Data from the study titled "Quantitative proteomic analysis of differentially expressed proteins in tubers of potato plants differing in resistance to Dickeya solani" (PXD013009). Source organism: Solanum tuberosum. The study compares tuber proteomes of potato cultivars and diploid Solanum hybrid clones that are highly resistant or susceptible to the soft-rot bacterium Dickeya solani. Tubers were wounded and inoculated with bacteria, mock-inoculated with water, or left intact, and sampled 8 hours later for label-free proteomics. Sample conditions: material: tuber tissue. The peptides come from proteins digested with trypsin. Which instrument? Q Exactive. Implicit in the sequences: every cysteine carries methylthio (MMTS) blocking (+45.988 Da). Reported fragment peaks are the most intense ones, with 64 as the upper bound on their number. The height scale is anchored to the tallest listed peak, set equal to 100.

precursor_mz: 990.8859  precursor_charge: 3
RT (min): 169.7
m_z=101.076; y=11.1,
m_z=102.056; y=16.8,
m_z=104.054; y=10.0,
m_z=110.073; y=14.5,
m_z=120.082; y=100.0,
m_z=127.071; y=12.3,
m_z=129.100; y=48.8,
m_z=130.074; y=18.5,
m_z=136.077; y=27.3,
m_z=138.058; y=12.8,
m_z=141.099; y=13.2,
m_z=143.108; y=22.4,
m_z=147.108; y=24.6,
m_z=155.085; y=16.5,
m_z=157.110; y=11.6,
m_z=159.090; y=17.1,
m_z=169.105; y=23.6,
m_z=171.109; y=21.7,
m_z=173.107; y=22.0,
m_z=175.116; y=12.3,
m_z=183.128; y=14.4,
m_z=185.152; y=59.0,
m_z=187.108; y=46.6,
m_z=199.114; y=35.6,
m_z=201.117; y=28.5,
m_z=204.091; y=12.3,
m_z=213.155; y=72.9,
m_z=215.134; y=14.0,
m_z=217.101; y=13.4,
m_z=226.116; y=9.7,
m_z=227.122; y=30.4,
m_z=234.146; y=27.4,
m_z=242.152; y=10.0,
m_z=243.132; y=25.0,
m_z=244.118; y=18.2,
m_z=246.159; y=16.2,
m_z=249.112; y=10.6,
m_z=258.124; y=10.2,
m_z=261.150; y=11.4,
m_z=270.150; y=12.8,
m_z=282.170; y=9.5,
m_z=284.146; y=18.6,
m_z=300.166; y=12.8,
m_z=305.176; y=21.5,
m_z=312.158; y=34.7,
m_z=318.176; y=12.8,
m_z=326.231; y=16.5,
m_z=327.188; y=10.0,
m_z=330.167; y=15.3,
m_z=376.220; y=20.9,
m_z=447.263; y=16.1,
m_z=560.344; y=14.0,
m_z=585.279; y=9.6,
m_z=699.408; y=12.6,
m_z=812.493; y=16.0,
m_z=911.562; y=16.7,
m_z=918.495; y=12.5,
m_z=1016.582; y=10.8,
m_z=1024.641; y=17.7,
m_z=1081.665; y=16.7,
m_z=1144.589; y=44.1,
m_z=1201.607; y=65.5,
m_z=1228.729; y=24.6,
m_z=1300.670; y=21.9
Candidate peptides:
#1 VLISGDKVVLGFLESLVGPETEQLAAASK: 99%
Modifications: none; Precursor mass error: +1.1 ppm; Matched intensity: 34%; Source protein: Protein disulfide-isomerase (KY290_008538, A0ABQ7W8N7); Protein's organism: Solanum tuberosum; Order not shown by the fragments: V1-V8, L13-L16, P19-E20, T21-Q23, S28-K29
Ions assigned:
234.146 → y2 +SK
376.220 → y4 +AA
447.263 → y5 +A
560.344 → y6 +L
918.495 → y9 +TEQ
1144.589 → y11 +PE
1201.607 → y12 +G
1300.670 → y13 +V
812.493 → b8
911.562 → b9 +V
1024.641 → b10 +L
1081.665 → b11 +G
1228.729 → b12 +F
312.158 → internal LES-H2O
330.167 → internal LES
102.056 → imm. E
120.082 → imm. F